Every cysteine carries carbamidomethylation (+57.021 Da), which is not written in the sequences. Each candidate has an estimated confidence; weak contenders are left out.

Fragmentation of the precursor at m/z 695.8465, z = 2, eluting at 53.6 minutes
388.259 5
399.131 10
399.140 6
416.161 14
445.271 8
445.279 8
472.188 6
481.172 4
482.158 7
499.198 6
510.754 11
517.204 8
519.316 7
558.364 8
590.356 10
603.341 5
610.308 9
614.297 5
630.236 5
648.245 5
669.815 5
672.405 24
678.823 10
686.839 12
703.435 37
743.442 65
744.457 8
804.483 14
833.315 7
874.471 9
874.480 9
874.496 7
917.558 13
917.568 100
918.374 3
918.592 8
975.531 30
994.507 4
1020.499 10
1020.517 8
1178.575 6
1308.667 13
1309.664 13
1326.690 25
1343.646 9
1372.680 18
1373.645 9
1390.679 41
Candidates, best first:
1) [Formyl]-QQMTMANIGAGLK (prob. 85%)
Chemical formula: C57H99N17O19S2 | Share of listed intensity explained: 39% | Bond coverage: 7 of 12 | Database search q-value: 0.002 | Order not shown by the fragments: Q1-M3, A10-K13
Explained peaks:
| m/z | ion |
|---|---|
| 388.259 | y4 |
| 445.279 | y5 +G |
| 558.364 | y6 +I |
| 672.405 | y7 +N |
| 743.442 | y8 +A |
| 874.480 | y9 +M |
| 975.531 | y10 +T |
| 416.161 | b3 +[Formyl]-QQM |
| 517.204 | b4 +T |
| 648.245 | b5 +M |
| 833.315 | b7 +AN |
| 399.131 | b3-NH3 |
| 499.198 | b4-H2O |
| 630.236 | b5-H2O |
| 686.839 | prec-H2O^2+ |
| 1390.679 | prec |

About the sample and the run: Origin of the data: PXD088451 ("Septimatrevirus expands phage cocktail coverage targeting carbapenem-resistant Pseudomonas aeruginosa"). Septimatrevirus and Pbunavirus phages were isolated and characterized for host range against carbapenem-resistant Pseudomonas aeruginosa, cytotoxicity and cocktail stability. Proteomics was used to characterize a purified phage preparation (virion proteins); a single run is deposited. The digesting enzyme was trypsin. The spectra were recorded on timsTOF HT.